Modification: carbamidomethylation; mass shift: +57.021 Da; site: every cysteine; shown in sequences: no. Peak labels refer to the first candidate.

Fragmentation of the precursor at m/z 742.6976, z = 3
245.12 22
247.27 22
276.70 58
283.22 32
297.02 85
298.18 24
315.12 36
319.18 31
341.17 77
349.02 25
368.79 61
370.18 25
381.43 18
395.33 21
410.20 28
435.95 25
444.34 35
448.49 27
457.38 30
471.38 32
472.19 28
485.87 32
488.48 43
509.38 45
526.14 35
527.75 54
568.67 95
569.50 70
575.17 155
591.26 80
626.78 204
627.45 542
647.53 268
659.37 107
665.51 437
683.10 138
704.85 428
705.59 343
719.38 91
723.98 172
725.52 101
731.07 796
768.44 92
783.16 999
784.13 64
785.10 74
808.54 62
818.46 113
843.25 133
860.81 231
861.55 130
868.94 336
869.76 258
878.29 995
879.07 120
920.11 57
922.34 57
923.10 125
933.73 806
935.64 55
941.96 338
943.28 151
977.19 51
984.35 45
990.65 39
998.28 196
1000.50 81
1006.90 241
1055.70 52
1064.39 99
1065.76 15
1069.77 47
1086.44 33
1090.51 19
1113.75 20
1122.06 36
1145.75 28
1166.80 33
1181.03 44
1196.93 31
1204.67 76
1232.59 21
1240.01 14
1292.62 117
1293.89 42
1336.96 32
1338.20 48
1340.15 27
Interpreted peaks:
* 768.44 = y7
* 1293.89 = y12
* 647.53 = y12²⁺
* 704.85 = y13²⁺
* 783.16 = y15²⁺
* 878.29 = y16²⁺
* 1006.90 = y19²⁺
* 1064.39 = y20²⁺
* 719.38 = b7
* 818.46 = b8
* 665.51 = b13²⁺
* 868.94 = y16-H2O²⁺
ID: VDGAEW(+3.99)GVDLPSVEAQLGSHR, 90%
Modifications: oxidation to kynurenine on W6 | Chemical formula: C95H148N28O34 | Calculated mass: 2225.0713 Da | Explained intensity: 36% | Backbone bonds with an ion: 9 of 20 | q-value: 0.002 | Protein match: Plectin (PLEC, Q15149) | Protein positions: 676-696 | Residues whose order the peaks leave open: G3-E5, L10-V13, A15-R21

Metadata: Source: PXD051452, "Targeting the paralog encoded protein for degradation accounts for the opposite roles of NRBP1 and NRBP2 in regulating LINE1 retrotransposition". Organism: Homo sapiens. Conditions of this sample: strain: MCF-7; material: cells; extract: immunoprecipitate, in-gel trypsin digest. Proteins were digested with trypsin. Fragment m/z values are accurate only to about 0.5.